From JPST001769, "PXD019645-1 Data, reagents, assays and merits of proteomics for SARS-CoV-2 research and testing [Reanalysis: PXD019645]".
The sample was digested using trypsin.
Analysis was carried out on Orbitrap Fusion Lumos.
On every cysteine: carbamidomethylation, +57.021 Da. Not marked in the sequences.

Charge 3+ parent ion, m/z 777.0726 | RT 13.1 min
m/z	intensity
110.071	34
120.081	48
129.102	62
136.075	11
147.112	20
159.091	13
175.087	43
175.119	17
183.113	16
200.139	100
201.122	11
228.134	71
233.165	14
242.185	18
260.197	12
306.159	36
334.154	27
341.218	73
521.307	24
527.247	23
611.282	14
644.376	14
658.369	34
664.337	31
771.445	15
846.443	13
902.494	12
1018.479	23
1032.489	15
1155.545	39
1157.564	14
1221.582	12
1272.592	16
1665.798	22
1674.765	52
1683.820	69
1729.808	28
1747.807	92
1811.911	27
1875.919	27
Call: NLILKPGGSLDGM(ox)DMLHNFLK [probable]
Molecular formula: C103H169N27O30S2; Calculated monoisotopic mass: 2328.1970 Da; Mass error: -0.4 ppm; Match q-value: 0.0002; Neutral mass: 2328.196 Da; Order taken from the database: N1-L2, P6-D11, G12-D14, N18-F19
Labelled peaks: {"200.139": "a2", "1747.807": "y16", "341.218": "b3", "228.134": "b2", "1683.820": "y16-CH4SO", "129.102": "y1-H2O", "120.081": "imm F", "658.369": "y5", "110.071": "imm H", "1729.808": "y16-H2O", "1811.911": "y17-CH4SO", "1875.919": "y17", "521.307": "y4", "527.247": "PGGSLD internal", "147.112": "y1", "242.185": "y2-H2O", "183.113": "SL-H2O internal", "771.445": "y6", "611.282": "y10++", "260.197": "y2", "902.494": "y7", "1221.582": "y10", "201.122": "SL internal"}